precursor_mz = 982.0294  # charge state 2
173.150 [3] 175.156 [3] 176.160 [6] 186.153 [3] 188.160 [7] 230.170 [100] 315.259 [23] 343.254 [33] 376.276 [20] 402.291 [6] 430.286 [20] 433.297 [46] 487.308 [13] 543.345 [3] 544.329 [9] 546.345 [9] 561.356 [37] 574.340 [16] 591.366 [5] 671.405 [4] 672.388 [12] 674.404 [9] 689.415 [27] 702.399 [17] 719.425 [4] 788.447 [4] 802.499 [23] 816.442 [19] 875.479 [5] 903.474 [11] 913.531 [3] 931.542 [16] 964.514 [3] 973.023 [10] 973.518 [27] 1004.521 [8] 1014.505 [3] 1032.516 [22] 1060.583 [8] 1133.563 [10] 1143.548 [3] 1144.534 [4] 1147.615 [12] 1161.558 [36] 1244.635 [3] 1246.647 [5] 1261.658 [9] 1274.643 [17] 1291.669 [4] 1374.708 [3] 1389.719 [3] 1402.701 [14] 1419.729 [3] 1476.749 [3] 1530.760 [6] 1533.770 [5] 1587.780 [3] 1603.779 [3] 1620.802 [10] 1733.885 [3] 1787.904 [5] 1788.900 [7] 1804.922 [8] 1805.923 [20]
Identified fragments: 230.170 = whole tag | 315.259 = a1 | 343.254 = b1 | 376.276 = y1 | 402.291 = a2 | 430.286 = b2 | 433.297 = y2 | 487.308 = b3 | 543.345 = y3-H2O | 544.329 = y3-NH3 | 546.345 = a4 | 561.356 = y3 | 574.340 = b4 | 671.405 = y4-H2O | 672.388 = y4-NH3 | 674.404 = a5 | 689.415 = y4 | 702.399 = b5 | 788.447 = a6 | 802.499 = y5 | 816.442 = b6 | 875.479 = a7 | 903.474 = b7 | 913.531 = y6-H2O | 931.542 = y6 | 973.023 = p-H2O++ | 973.518 = p-NH3++ | 1004.521 = a8 | 1014.505 = b8-H2O | 1032.516 = b8 | 1060.583 = y7 | 1133.563 = a9 | 1143.548 = b9-H2O | 1144.534 = b9-NH3 | 1147.615 = y8 | 1161.558 = b9 | 1244.635 = y9-NH3 | 1246.647 = a10 | 1261.658 = y9 | 1274.643 = b10 | 1374.708 = a11 | 1389.719 = y10 | 1402.701 = b11 | 1476.749 = y11 | 1530.760 = b12 | 1533.770 = y12 | 1587.780 = b13 | 1603.779 = y13-NH3 | 1620.802 = y13
Top candidate: [TMT6plex]-LSGSQNSEELQQGK[TMT6plex]
Posterior probability: 99%
Alternatives: none
PTMs: a TMT 6/10/11-plex tag on the N-terminus and a TMT 6/10/11-plex tag on K14; Chemical formula: C76[13C]8H141N21[15N]2O30; Cleavages seen: 13 of 13; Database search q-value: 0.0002; From protein: NAD-dependent protein deacetylase Sirt2 (Sirt2, Q9I7I7); Taxon: Drosophila melanogaster; Neutral mass: 1962.044 Da; Order taken from the database: none

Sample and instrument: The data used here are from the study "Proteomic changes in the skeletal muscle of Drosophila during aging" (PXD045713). organism=Drosophila melanogaster. Conditions of this sample: run type: fraction series; strain: w1118; material: thorax (skeletal muscle), male; mixed conditions: age 1 week and 8 weeks; fraction: 13. Enzyme: trypsin. How were the spectra acquired? On Orbitrap Fusion, using HCD.